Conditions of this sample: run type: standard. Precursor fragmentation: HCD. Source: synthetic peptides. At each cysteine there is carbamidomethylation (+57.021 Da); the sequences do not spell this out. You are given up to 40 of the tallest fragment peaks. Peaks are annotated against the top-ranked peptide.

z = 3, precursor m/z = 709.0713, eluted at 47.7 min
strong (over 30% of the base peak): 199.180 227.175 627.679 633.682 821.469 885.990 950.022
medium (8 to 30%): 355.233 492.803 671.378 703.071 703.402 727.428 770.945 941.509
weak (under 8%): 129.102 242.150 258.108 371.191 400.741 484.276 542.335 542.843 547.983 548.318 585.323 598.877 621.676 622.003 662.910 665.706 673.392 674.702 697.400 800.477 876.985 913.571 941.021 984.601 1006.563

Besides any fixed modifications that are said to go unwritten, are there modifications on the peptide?
No, nothing to report.

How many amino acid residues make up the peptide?
Number of residues: 18.

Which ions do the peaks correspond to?
199.180 a2 | 227.175 b2 | 242.150 int LQ | 258.108 int QE | 355.233 b3 | 371.191 int LQE | 400.741 y6^2+ | 484.276 b4 | 492.803 y8^2+ | 542.335 y9^2+ | 585.323 b5 | 598.877 y10^2+ | 633.682 y16^3+ | 662.910 y11^2+ | 671.378 y17^3+ | 703.071 precursor-18^3+ | 703.402 precursor-17^3+ | 770.945 y13^2+ | 800.477 y6 | 821.469 y14^2+ | 876.985 y15-18^2+ | 885.990 y15^2+ | 941.021 y16-18^2+ | 941.509 y16-17^2+ | 950.022 y16^2+ | 984.601 y8 | 1006.563 y17^2+

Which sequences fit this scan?
LLQETSEQLVALKPWITR (confidence 99%)